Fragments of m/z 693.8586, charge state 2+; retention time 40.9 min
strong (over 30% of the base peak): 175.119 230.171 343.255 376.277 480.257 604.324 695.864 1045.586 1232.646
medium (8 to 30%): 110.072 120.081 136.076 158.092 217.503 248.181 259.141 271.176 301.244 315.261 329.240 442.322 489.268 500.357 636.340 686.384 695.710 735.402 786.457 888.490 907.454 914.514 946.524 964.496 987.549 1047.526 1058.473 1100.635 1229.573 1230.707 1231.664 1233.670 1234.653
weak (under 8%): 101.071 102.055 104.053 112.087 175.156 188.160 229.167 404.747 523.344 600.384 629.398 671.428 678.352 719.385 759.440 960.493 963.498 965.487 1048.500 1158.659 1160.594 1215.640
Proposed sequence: [TMT6plex]-VC[Carbamidomethyl]FVGDGFTR
Confidence in the match: near certain
Other possibilities: nothing close
Share of listed intensity explained: 35%
Bond coverage: 6 of 9
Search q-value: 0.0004
Species: Rattus norvegicus
Peak annotations: {"immonium R-NH3": 112.087, "immonium F": 120.081, "y(1)-NH3": 158.092, "y(1)": 175.119, "tag ion": 230.171, "y(2)-NH3": 259.141, "a(1)": 301.244, "b(1)": 329.240, "y(4)": 480.257, "b(2)": 489.268, "b(3)": 636.340, "b(4)": 735.402, "b(6)": 907.454, "y(9)": 1058.473}
Likely also present: [TMT6plex]-IVTSEEVIIR (2+, m/z 694.42): b(2) 442.322, y(4) 500.357, y(5) 629.398, b(6) 888.490, y(8) 946.524, y(9) 1045.586, b(8) 1100.635

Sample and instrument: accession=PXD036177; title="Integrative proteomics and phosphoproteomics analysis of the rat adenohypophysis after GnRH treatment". Organism of origin: Rattus norvegicus. Experimental condition: material: adenohypophysis; multiplexed conditions: negative control and GnRH (gonadorelin) treated. Proteolysis was carried out with trypsin. Instrument: Q Exactive HF; fragmentation: HCD.